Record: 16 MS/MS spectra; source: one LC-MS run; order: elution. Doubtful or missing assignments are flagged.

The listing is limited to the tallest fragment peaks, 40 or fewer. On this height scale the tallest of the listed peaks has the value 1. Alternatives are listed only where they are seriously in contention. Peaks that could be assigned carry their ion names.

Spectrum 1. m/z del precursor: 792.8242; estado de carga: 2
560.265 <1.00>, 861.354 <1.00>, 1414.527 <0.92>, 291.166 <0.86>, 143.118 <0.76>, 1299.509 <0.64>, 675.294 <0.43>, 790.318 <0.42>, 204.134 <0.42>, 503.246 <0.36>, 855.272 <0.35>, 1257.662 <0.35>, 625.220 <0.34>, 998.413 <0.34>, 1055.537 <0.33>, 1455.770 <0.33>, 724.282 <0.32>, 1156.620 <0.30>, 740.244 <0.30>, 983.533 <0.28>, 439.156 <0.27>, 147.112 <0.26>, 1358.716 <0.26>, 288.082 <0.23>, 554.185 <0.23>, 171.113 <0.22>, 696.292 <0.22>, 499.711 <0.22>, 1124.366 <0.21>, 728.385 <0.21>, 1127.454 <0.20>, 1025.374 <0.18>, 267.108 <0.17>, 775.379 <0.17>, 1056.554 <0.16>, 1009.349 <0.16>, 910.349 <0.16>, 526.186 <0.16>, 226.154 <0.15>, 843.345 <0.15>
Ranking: no peptide assigned

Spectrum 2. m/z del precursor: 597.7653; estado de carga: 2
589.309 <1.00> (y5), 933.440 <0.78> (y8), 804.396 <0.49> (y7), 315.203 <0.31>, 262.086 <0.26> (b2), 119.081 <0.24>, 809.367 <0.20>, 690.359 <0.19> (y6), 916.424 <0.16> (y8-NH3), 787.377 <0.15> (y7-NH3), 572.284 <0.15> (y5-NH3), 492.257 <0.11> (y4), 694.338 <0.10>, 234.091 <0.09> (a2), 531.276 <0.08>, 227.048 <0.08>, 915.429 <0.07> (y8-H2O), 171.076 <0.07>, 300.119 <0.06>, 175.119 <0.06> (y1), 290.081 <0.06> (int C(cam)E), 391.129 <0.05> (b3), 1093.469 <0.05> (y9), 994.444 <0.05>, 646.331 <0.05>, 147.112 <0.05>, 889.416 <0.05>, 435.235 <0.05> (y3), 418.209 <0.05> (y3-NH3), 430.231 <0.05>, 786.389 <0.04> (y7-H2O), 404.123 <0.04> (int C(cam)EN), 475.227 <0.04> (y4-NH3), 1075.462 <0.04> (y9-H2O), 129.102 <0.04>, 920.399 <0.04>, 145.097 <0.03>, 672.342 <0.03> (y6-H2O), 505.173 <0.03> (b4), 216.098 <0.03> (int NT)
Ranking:
1. TC(cam)ENTPGPYR (prob. 0.99)
Calculated monoisotopic mass: 1193.5135 Da
Error: +2.1 ppm
Intensity explained: 73%
Protein: Uncharacterized protein (g.17744, A0A1B6F1K6)
Cleavage: one end was not made by the enzyme

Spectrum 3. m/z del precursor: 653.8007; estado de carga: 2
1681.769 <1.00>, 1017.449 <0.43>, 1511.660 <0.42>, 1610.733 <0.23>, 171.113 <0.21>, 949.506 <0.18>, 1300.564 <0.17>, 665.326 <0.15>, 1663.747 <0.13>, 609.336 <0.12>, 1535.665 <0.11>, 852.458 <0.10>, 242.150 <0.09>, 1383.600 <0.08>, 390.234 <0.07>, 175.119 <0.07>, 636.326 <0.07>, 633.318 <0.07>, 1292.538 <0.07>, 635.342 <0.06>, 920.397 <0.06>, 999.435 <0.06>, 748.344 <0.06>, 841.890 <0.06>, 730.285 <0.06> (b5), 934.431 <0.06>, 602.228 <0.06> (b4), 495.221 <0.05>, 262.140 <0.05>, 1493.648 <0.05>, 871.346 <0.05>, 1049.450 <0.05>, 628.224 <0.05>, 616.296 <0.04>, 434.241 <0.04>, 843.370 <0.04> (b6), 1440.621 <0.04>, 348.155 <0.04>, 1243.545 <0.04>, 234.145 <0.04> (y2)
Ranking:
1. (cam)-HYEDQLTESK (prob. 0.20)
2. H(cam)YEDQLTESK (prob. 0.15)
These differ only in where the modification sits.

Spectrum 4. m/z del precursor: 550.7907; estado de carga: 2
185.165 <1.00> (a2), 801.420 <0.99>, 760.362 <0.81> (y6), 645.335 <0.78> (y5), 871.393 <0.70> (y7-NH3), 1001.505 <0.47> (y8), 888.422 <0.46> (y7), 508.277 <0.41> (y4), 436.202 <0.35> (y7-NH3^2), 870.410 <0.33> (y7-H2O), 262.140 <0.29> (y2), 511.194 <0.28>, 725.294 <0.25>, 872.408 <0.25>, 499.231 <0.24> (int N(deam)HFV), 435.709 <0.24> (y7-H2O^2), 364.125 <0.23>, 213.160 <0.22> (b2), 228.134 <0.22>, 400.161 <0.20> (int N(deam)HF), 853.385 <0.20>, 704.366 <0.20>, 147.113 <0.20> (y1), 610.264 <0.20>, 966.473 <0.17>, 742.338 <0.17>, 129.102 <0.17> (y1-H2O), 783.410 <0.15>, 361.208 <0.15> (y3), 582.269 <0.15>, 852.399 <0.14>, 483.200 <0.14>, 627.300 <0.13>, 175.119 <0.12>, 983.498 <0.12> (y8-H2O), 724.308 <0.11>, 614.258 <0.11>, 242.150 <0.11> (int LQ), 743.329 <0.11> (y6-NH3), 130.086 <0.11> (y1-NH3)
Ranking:
1. VLQN(deam)HFVDK (prob. 0.99)
Calculated monoisotopic mass: 1099.5662 Da
Error: +0.6 ppm
Intensity explained: 64%
Protein: Cytosol aminopeptidase (g.25466, A0A1B6F785)

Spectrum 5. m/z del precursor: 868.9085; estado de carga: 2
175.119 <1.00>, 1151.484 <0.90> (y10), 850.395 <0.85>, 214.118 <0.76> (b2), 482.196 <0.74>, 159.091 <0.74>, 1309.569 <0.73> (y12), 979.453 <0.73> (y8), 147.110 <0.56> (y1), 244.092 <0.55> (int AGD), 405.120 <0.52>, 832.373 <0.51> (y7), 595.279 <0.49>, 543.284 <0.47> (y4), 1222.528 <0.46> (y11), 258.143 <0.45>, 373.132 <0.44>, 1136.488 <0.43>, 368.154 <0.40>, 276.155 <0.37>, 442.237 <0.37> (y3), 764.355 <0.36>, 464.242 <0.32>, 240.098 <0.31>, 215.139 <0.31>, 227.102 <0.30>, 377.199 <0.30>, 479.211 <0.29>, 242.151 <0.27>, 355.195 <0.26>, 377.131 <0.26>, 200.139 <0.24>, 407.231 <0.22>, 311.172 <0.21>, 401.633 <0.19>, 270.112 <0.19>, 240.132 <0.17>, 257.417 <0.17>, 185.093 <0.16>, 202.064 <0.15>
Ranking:
1. VNLTSAGDFSSDTTH(cam)K (prob. 0.70)

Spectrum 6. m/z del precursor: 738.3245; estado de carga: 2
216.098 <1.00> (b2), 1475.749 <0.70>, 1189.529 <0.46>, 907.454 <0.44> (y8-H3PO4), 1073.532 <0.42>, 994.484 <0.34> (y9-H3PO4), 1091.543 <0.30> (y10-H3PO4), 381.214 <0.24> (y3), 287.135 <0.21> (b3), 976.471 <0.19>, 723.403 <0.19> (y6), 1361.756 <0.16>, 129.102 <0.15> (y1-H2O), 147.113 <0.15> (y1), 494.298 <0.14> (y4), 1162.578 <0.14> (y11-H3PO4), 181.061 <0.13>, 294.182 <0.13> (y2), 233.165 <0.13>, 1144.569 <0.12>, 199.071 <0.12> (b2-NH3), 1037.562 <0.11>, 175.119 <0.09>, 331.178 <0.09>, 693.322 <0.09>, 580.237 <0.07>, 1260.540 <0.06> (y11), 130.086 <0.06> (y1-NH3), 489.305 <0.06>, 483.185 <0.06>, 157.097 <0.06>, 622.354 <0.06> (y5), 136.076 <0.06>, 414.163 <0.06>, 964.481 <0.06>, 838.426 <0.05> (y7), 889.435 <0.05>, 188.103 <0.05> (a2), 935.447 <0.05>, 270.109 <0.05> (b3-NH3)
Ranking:
1. SQAPSS(ph)DTQLSFK (prob. 0.80)
2. SQAPS(ph)SDTQLSFK (prob. 0.20)
These differ only in where the modification sits.
Protein: Uncharacterized protein (g.21489, A0A1B6GVQ4)

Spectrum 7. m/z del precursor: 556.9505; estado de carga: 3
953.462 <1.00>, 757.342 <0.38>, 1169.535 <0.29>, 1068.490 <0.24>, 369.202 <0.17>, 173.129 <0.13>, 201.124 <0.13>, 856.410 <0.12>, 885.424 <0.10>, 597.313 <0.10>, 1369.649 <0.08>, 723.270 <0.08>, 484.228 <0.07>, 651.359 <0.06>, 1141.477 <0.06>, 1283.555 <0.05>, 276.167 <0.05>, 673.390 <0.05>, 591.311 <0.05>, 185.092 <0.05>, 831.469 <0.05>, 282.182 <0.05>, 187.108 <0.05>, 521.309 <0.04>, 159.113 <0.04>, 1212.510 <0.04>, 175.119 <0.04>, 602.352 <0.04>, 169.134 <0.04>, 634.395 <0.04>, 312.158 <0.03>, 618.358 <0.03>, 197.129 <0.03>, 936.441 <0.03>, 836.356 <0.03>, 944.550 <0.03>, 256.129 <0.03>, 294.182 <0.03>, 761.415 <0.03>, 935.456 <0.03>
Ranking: no confident match

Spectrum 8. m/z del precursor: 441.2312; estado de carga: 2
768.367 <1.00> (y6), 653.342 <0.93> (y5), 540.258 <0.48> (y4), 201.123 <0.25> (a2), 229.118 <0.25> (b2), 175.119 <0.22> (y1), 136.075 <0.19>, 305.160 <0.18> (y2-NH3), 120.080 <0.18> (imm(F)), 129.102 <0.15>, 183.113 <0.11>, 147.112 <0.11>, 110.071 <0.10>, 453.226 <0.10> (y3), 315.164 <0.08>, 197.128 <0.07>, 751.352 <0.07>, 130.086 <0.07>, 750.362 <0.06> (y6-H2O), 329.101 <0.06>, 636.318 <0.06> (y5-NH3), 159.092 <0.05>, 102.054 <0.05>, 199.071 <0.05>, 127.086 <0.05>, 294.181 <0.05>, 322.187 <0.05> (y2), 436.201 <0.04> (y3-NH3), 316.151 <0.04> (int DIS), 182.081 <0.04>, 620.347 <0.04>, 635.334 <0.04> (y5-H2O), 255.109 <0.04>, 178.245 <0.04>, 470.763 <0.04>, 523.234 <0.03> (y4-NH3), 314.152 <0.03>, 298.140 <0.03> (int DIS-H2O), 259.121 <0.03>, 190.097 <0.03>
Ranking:
1. IDISMFR (prob. 0.99)
Calculated monoisotopic mass: 880.4477 Da
Error: +0.2 ppm
Intensity explained: 72%
Cleavage: one end was not made by the enzyme

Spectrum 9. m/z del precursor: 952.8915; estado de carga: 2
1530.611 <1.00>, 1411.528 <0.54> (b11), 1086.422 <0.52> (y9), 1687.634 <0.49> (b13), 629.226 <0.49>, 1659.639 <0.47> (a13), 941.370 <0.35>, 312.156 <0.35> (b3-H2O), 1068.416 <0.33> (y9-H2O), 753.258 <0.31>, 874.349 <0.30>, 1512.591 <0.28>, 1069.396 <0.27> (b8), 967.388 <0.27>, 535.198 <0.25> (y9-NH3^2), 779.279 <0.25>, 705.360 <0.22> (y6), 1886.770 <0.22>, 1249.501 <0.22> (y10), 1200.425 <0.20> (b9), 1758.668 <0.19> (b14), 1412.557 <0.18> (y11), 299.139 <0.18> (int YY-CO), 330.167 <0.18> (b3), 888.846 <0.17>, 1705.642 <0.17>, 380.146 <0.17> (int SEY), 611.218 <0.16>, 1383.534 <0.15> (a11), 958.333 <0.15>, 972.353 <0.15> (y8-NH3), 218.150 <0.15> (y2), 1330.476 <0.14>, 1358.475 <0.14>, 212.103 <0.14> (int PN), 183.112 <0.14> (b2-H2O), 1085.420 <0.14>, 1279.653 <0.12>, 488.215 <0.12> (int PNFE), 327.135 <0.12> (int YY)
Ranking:
1. LSEYYYPDMPNFEAK with a calcium ion in place of two protons (+37.947 Da) (unlocalised) (prob. 0.90)

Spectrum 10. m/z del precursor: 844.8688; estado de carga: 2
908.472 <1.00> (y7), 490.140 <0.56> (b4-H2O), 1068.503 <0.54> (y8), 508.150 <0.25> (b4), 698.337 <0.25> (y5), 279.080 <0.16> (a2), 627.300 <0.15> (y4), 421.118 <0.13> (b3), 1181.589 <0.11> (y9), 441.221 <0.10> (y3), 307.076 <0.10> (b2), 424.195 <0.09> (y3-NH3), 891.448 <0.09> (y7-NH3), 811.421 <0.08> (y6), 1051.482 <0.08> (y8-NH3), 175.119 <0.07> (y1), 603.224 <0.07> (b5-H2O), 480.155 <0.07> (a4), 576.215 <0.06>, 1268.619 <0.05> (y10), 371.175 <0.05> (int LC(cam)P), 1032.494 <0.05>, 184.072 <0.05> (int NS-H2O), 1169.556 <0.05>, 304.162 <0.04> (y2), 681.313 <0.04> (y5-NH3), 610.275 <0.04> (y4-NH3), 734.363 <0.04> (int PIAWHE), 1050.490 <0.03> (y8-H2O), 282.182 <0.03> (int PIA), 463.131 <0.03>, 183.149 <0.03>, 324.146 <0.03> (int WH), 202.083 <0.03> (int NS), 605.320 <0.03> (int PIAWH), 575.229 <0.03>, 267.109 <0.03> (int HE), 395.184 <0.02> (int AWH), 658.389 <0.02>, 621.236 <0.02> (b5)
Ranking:
1. C(pyrocam)YNSLC(cam)PIAWHER (prob. 0.75)

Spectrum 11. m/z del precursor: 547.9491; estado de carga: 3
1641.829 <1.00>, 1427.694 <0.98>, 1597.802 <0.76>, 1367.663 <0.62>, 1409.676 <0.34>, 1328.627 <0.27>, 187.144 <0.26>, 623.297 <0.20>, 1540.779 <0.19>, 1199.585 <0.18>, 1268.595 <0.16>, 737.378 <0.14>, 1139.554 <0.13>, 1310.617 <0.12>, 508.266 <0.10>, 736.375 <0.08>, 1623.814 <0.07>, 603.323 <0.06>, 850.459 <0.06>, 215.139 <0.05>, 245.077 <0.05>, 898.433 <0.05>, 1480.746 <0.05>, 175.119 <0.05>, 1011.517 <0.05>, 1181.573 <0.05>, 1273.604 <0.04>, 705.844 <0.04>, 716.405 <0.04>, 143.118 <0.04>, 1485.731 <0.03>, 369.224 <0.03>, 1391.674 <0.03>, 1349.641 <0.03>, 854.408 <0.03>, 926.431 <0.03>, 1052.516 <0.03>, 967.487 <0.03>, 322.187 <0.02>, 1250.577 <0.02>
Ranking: no confident match

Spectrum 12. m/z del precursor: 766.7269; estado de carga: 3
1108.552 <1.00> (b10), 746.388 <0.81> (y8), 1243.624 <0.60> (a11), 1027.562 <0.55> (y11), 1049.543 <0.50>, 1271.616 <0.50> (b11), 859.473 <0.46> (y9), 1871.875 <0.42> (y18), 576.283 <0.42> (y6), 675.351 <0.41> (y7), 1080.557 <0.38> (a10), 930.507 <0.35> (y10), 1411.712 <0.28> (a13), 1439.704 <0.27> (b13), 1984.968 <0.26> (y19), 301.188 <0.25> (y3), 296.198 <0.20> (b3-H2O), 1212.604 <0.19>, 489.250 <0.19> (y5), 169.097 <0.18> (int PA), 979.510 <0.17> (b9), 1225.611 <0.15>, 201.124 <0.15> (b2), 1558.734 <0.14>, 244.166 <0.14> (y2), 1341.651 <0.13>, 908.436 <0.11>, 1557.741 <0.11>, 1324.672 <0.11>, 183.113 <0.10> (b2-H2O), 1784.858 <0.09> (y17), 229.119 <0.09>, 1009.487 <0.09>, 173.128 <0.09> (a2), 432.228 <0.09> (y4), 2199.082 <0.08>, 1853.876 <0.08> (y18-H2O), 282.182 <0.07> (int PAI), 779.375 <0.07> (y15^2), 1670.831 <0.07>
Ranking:
1. VTLLSNLSEEYPAIAVSGMGPK with a sodium ion in place of a proton (+21.982 Da); the site is not settled (prob. 0.90)

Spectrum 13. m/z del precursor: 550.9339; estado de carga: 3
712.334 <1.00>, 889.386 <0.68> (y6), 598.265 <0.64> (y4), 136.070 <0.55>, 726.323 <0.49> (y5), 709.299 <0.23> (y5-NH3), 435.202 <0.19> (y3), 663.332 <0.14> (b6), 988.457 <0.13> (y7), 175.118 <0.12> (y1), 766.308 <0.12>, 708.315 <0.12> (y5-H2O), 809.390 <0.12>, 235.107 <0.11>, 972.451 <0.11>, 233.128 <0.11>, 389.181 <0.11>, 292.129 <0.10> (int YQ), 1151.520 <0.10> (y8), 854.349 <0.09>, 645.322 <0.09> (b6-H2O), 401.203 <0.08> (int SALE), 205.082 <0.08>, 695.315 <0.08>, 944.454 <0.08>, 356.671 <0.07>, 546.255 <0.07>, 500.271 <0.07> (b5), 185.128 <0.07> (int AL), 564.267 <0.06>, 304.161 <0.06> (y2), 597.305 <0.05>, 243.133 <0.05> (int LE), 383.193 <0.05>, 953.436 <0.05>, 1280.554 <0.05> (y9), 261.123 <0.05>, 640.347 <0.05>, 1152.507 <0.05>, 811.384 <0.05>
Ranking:
1. VSALEYVYQYMER (prob. 0.99)
Calculated monoisotopic mass: 1649.7759 Da
Error: +2.4 ppm
Intensity explained: 52%
Cleavage: one end was not made by the enzyme

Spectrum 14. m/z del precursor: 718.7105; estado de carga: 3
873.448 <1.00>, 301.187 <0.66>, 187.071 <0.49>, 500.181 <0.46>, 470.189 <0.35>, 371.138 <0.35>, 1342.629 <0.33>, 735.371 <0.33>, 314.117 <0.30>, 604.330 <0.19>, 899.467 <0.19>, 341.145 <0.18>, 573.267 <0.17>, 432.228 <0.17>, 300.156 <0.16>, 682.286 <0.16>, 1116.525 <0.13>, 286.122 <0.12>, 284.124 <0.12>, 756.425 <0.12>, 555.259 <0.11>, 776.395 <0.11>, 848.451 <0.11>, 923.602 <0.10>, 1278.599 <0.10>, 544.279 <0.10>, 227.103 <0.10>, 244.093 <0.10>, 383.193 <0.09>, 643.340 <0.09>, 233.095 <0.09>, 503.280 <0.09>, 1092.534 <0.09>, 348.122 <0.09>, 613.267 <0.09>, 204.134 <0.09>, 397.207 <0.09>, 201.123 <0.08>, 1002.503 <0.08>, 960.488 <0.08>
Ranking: unknown

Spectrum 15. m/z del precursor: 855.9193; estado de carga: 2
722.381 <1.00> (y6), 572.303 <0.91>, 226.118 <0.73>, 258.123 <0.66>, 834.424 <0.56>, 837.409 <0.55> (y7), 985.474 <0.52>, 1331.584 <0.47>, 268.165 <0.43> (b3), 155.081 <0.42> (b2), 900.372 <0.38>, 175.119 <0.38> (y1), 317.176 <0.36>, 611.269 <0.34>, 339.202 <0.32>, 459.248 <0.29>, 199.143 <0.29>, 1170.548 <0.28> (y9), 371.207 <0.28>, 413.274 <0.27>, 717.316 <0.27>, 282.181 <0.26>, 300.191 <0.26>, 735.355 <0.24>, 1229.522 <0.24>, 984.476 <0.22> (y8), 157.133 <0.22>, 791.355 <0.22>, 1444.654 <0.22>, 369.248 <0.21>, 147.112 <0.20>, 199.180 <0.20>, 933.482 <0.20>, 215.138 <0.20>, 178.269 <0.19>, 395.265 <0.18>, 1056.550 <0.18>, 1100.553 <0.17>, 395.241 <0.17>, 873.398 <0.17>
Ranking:
1. GPLLC(cam)WFN(deam)AIEAYR (prob. 0.99)
Calculated monoisotopic mass: 1709.8236 Da
Error: +0.3 ppm
Intensity explained: 24%
Protein: Peptidase M20 dimerisation domain-containing protein (g.20345, A0A1B6FBB2)

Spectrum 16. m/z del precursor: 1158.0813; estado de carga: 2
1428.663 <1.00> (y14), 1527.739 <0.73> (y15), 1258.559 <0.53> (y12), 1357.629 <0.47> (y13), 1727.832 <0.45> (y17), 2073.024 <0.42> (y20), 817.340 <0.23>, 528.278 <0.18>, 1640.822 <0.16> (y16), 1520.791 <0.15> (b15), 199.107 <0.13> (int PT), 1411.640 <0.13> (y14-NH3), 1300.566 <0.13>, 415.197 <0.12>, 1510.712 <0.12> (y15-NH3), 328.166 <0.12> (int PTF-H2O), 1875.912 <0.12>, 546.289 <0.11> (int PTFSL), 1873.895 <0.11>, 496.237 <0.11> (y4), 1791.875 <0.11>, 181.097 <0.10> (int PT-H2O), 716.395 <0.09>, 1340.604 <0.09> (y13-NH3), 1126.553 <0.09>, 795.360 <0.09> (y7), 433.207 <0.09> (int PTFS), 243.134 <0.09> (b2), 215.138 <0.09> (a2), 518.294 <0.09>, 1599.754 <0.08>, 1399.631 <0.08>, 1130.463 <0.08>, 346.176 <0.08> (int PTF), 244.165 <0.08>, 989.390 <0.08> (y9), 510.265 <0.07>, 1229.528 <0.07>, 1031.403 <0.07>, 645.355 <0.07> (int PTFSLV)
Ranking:
1. LEPTFSLVAVVGLGDNNAGYEK and a sodium ion in place of a proton (+21.982 Da), position not fixed by the fragments (prob. 0.40)

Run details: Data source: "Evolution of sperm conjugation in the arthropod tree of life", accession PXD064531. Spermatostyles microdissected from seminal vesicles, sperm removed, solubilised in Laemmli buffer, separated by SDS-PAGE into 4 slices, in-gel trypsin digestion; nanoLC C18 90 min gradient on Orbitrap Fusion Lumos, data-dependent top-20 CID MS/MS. Sample conditions: organism: Cuerna striata; material: spermatostyles (pooled from several males); extract: SDS-PAGE gel slice, in-gel tryptic digest; fraction: gel slice 3. Digestion of the proteins employed trypsin. Spectrometer: Orbitrap Fusion Lumos.